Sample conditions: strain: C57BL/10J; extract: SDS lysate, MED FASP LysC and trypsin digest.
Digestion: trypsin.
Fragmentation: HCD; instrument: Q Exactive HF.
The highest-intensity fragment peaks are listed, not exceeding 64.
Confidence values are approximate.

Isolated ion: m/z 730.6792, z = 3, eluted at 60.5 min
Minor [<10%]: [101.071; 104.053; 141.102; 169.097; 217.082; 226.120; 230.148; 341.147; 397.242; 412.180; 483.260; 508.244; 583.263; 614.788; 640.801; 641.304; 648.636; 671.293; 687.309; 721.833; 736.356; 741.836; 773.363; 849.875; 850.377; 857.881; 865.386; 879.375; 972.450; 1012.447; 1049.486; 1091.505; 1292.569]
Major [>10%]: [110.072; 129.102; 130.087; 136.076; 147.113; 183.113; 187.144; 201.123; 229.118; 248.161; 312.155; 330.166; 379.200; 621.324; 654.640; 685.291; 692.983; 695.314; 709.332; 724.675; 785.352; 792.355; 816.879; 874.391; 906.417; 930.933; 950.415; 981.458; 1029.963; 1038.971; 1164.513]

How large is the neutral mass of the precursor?
A neutral mass of 2189.016 Da follows from (m/z − 1.00728) × 3.

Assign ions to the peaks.
y1+ 147.11
y2+ 248.16
y3+ 379.20
y4+ 508.24
y5+ 621.32
y6+ 736.36
y10++ 640.80
y11++ 709.33
y13++ 816.88
y14++ 874.39
y15++ 930.93
y16++ 981.46
y16+++ 654.64
y17++ 1038.97
y17+++ 692.98
b2+ 229.12
b3+ 330.17
b7+ 773.36
b13++ 785.35
b15++ 906.42
y1-H2O+ 129.10
y1-NH3+ 130.09
y2-H2O+ 230.15
y16-H2O++ 972.45
y17-H2O++ 1029.96
b3-H2O+ 312.16
a2+ 201.12
p-H2O+++ 724.68
int. DT 217.08
immonium Q 101.07
immonium M 104.05
immonium H 110.07
y10++ M+1 641.30

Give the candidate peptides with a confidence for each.
LDTIDSQHRMQEDIEMTK - 99%